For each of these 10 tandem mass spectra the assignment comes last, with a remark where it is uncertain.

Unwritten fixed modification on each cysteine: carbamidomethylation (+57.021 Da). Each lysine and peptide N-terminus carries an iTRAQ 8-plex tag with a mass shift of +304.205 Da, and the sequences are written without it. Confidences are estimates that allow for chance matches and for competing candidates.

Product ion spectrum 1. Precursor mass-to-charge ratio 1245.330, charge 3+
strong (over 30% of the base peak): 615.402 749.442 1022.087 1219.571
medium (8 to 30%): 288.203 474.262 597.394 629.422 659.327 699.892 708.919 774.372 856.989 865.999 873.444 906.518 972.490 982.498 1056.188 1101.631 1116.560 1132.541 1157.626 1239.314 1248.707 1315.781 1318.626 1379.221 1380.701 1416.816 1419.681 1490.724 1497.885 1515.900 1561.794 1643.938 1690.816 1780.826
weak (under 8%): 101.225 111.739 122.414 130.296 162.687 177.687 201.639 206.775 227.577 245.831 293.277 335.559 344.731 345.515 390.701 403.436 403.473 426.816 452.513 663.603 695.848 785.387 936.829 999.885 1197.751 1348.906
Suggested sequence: VLLDDGAITLTVQSVNVEAATVSCVVDNAGELR at M+1 (prob. 95%)
Peaks accounted for: y11 = 1219.571, y13 = 1419.681, y7 = 774.372, y12 = 1318.626, y10 = 1132.541, b10 = 1315.781, y16 = 1690.816, y2 = 288.203, y8 = 873.444, b12 = 1515.900, y14 = 1490.724, b8 = 1101.631, b11 = 1416.816, y15 = 1561.794, p-NH3^3+ = 1239.314, b13 = 1643.938, b12-H2O = 1497.885, y4 = 474.262

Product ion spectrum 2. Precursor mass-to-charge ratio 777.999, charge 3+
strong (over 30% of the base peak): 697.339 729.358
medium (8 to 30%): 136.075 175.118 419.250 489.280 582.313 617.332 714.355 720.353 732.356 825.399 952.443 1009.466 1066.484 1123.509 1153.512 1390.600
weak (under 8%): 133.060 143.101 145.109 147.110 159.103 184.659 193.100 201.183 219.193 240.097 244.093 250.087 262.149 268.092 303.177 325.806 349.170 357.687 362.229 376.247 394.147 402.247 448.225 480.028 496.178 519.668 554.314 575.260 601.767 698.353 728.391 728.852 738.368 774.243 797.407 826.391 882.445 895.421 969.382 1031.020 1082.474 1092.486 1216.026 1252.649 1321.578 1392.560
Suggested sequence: GGYDQS(ph)SQGGGGYDQSVQR at M+2 (prob. 45%) / GGYDQSS(ph)QGGGGYDQSVQR at M+2 (prob. 35%) / GGYDQS(ph)SQ(deam)GGGGYDQSVQR at M+1 (prob. 15%)
Peaks accounted for (top candidate): b4 = 697.339, b5 = 825.399, y6-H2O = 714.355, y11 = 1123.509, y6 = 732.356, imm(Y) = 136.075, y5 = 617.332, y10 = 1066.484, b3 = 582.313, y1 = 175.118, y8 = 952.443, y9 = 1009.466, b2 = 419.250, y4 = 489.280, y2 = 303.177, b1 = 362.229, y7 = 895.421, a3 = 554.314, int DQ = 244.093, y3 = 402.247, a5 = 797.407, y13-NH3 = 1321.578

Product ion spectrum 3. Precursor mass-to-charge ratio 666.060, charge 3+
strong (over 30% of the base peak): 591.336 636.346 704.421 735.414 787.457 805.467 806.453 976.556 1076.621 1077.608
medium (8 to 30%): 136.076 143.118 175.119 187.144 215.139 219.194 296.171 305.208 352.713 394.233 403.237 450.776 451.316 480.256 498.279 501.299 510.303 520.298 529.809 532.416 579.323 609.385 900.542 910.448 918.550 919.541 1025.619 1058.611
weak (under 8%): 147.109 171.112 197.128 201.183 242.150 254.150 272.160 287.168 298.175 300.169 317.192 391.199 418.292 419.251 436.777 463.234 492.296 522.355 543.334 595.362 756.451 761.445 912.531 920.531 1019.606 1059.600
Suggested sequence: NTALTITGIAVGVYAAR at M+1 (prob. 99%)
Peaks accounted for: y6 = 636.346, y8 = 806.453, y7 = 735.414, b5 = 805.467, y11 = 1077.608, b8 = 1076.621, b5-H2O = 787.457, y10 = 976.556, b4 = 704.421, b3 = 591.336, y5 = 579.323, y4 = 480.256, y9 = 919.541, y1 = 175.119, b6 = 918.550, b2 = 520.298, b8-H2O = 1058.611, b6-H2O = 900.542, int GI-CO = 143.118, int LT = 215.139, imm(Y) = 136.076, int LT-CO = 187.144, b1 = 419.251, b7 = 1019.606, int LT-H2O = 197.128, b8-NH3 = 1059.600, y3 = 317.192, int ITG = 272.160, y4-NH3 = 463.234, int GI = 171.112, int GVYA = 391.199, int GIA = 242.150, int ITG-H2O = 254.150, y3-NH3 = 300.169

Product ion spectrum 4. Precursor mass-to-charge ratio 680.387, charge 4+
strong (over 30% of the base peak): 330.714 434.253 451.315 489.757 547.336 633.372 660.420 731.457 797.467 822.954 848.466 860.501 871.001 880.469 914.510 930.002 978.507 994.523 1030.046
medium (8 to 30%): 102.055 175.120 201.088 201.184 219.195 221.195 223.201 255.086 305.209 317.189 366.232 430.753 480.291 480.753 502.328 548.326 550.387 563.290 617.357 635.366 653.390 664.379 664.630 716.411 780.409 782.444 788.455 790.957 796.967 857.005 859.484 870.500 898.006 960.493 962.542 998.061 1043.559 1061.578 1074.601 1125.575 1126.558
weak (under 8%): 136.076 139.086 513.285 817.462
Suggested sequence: Q(deam)LLAEVDSKFPTM(ox)PFTLR (prob. 99%)
Peaks accounted for: b5 = 860.501, y8 = 978.507, b2 = 547.336, b9^2+ = 797.467, y5 = 633.372, b10^2+ = 871.001, b3 = 660.420, y12^2+ = 880.469, b4 = 731.457, b1 = 434.253, y8-CH4SO = 914.510, y8^2+ = 489.757, y13^2+ = 930.002, y14^2+ = 994.523, y12-CH4SO^2+ = 848.466, y11^2+ = 822.954, y15^2+ = 1030.046, y9 = 1125.575, imm(E) = 102.055, p-CH4SO^4+ = 664.379, p-CH4SO^4+ isotope = 664.630, y9-CH4SO = 1061.578, int AE = 201.088, int DSK-H2O = 617.357, int DSK = 635.366, y13-CH4SO^2+ = 898.006, y6 = 780.409, y11-CH4SO^2+ = 790.957, y9^2+ = 563.290, b9-H2O^2+ = 788.455, b7 = 1074.601, b13^2+ = 1043.559, y5^2+ = 317.189, y6-CH4SO = 716.411, y8-H2O = 960.493, y1 = 175.120, y8-H2O^2+ = 480.753

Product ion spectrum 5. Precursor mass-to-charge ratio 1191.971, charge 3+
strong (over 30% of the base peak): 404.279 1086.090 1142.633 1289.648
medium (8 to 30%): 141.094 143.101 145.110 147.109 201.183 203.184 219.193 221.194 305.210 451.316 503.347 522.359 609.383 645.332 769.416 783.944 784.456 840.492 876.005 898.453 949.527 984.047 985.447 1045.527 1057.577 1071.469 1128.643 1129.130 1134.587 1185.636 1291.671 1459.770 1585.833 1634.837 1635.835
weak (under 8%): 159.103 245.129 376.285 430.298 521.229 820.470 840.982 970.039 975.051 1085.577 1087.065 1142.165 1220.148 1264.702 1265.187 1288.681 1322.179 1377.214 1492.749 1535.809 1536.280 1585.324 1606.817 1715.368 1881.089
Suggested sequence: VVSTEEGQKLASEFGIPFFECSAK at M+1 (prob. 99%)
Peaks accounted for: y8 = 1289.648, b16^2+ = 1142.633, b15^2+ = 1086.090, b1 = 404.279, b13^2+ = 984.047, b2 = 503.347, y1 = 451.316, b10^2+ = 840.492, whole tag = 305.210, y10 = 1459.770, y23^2+ isotope = 1585.833, b14^2+ = 1057.577, y4 = 769.416, b11^2+ = 876.005, b9^2+ = 783.944, y3 = 609.383, b8 = 1134.587, y5 = 898.453, y8^2+ = 645.332, y2 = 522.359, p-H2O^3+ = 1185.636, y6 = 1045.527, b6 = 949.527, b5 = 820.470, y22^2+ = 1535.809, y11 = 1606.817, y23^2+ = 1585.324, b13-H2O^2+ = 975.051, b18^2+ = 1264.702, y19^2+ = 1377.214, a1 = 376.285, int PF = 245.129, y16^2+ = 1220.148

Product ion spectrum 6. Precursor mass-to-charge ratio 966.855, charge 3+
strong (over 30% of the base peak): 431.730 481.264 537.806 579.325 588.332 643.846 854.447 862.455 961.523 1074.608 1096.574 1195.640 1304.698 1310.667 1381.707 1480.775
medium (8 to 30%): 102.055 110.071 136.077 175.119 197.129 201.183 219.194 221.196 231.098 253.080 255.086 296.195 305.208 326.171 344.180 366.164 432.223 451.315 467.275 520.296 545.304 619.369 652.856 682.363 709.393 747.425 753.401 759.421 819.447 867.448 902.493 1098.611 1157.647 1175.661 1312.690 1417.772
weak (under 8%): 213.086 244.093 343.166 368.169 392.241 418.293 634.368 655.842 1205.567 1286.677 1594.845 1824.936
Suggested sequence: SQVQDVLTELVADVELTAHLQER at M+1 (prob. 99%)
Peaks accounted for: y12 = 1381.707, b6 = 961.523, b5 = 862.455, y9 = 1096.574, y11 = 1310.667, b9 = 1304.698, b7 = 1074.608, y13 = 1480.775, y7 = 854.447, y10 = 1195.640, y6 = 753.401, y5 = 682.363, b3 = 619.369, b4 = 747.425, b10 = 1417.772, y4 = 545.304, int TE = 231.098, b8-H2O = 1157.647, int LTE-H2O = 326.171, y1 = 175.119, y3 = 432.223, int LTE = 344.180, imm(H) = 110.071, b8 = 1175.661, imm(E) = 102.055, y11^2+ = 655.842, b9-H2O = 1286.677, int QD = 244.093, b1 = 392.241, int TE-H2O = 213.086

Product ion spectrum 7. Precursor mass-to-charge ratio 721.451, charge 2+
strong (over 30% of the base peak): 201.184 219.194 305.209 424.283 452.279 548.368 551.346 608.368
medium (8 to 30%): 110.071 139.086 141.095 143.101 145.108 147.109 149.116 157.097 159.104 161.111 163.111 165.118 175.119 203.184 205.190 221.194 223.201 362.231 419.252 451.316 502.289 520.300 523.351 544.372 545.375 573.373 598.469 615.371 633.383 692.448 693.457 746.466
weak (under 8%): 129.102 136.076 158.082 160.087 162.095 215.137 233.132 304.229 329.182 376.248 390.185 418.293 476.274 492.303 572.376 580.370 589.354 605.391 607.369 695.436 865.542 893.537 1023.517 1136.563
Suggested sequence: NTILFPK at M+1 (prob. 99%)
Peaks accounted for: y2 = 548.368, whole tag = 305.209, b2 = 520.300, y1 = 451.316, b3 = 633.383, b1 = 419.252, b4 = 746.466, b2-H2O = 502.289, b3-H2O = 615.371, b5 = 893.537, y3 = 695.436, a3 = 605.391, a5 = 865.542, a2 = 492.303

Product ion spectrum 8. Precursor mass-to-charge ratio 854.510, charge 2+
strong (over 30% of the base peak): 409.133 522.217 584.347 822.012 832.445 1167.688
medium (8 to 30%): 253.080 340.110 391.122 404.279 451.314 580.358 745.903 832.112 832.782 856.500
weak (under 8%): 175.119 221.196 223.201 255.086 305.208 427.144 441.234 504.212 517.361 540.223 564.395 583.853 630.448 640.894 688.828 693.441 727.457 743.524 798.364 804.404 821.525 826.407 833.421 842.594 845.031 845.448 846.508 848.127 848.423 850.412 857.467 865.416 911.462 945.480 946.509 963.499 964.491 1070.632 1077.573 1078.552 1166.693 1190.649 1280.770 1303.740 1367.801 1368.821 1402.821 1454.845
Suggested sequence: VLILVSQQSM(ox)IR at M+1 (prob. 80%)
Peaks accounted for: p-CH4SO^2+ = 822.012, b1 = 404.279, y11 = 1303.740, b3 = 630.448, b2 = 517.361, y8 = 964.491, y9 = 1077.573, b4 = 743.524, y7 = 865.416, y10 = 1190.649, y1 = 175.119, b5 = 842.594

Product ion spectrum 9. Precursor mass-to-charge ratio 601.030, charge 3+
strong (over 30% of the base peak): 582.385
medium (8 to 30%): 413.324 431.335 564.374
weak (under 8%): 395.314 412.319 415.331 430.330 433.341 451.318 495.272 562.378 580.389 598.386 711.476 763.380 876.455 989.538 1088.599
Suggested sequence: DVEDILVLFK at M+2 (prob. 90%)
Peaks accounted for: y2 = 598.386, b6 = 989.538, b5 = 876.455, b7 = 1088.599, y3 = 711.476, y1 = 451.318, b4 = 763.380

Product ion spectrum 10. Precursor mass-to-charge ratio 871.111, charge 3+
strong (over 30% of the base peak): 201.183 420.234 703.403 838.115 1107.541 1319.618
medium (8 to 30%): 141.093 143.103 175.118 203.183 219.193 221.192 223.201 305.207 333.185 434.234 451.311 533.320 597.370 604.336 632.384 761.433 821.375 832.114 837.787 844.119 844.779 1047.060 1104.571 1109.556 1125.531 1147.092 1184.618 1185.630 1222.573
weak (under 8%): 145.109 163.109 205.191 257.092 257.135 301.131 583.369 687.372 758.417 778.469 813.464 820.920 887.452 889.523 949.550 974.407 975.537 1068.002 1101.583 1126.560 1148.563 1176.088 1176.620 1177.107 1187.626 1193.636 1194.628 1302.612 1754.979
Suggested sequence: DLVEKPDGYEAT(ph)GLTGTR at M+1 (prob. 99%)
Peaks accounted for: p-H3PO4^3+ = 838.115, b7^2+ = 703.403, y11-H3PO4 = 1107.541, b1 = 420.234, y13-H3PO4 = 1319.618, y6 = 604.336, b5^2+ = 597.370, b3 = 632.384, b4 = 761.433, b2 = 533.320, y1 = 175.118, y4 = 434.234, y12-H3PO4 = 1222.573, y17-H3PO4^2+ = 1047.060, y3 = 333.185, y9-H3PO4 = 887.452, y7-H3PO4 = 687.372, y8-H3PO4 = 758.417, b9^2+ = 813.464

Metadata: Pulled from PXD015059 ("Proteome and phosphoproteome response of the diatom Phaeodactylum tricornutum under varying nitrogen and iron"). Taxon: Phaeodactylum tricornutum. Trypsin digestion, iTRAQ 8-plex labelling, fractionation, IMAC phosphopeptide enrichment for phospho runs, LC-MS/MS on LTQ Orbitrap Velos or Velos Pro. Proteolytic enzyme: trypsin. The spectra were recorded on LTQ Orbitrap Velos.